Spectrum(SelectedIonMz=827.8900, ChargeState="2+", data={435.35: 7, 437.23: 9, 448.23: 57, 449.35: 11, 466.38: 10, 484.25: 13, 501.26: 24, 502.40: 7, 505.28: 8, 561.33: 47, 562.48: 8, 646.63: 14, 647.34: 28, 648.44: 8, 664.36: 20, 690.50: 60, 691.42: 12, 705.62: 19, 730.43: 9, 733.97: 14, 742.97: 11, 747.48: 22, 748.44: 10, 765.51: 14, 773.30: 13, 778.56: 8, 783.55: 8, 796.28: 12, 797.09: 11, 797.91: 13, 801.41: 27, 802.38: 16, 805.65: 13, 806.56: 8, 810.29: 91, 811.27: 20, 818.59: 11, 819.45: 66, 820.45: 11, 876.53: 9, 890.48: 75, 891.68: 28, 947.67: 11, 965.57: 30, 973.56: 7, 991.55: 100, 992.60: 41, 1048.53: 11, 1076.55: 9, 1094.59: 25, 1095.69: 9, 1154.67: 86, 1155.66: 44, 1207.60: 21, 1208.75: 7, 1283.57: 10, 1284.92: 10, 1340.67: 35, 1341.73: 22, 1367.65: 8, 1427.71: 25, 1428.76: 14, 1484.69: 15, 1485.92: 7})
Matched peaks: y3 at 448.23, y3 13C at 449.35, b5 at 501.26, b5 13C at 502.40, y4 at 561.33, y4 13C at 562.48, b6 at 664.36, y5 at 690.50, y5 13C at 691.42, y13++ at 742.97, b7 at 765.51, y6-H2O at 801.41, y6-H2O 13C at 802.38, y7 at 890.48, b9 at 965.57, y8-H2O at 973.56, y8 at 991.55, y8 13C at 992.60, b10-H2O at 1076.55, b10 at 1094.59, b10 13C at 1095.69, y9 at 1154.67, y9 13C at 1155.66, b11 at 1207.60, b11 13C at 1208.75, y10 at 1283.57, y11 at 1340.67, y11 13C at 1341.73, b12 at 1367.65, y12 at 1427.71, y12 13C at 1428.76, y13 at 1484.69
Peptide: (cam)-LGSGEYTAEELC(cam)IR [0.70]
Neutral mass: 1653.765 Da

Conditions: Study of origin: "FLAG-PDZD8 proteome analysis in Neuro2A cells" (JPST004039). The sample originates from Mus musculus. Sample conditions: strain: Neuro2A; material: cells; extract: anti-FLAG immunoprecipitate. The sample was digested using trypsin. MS used: LTQ Orbitrap. MS2 resolution: low (0.5 m/z tolerance).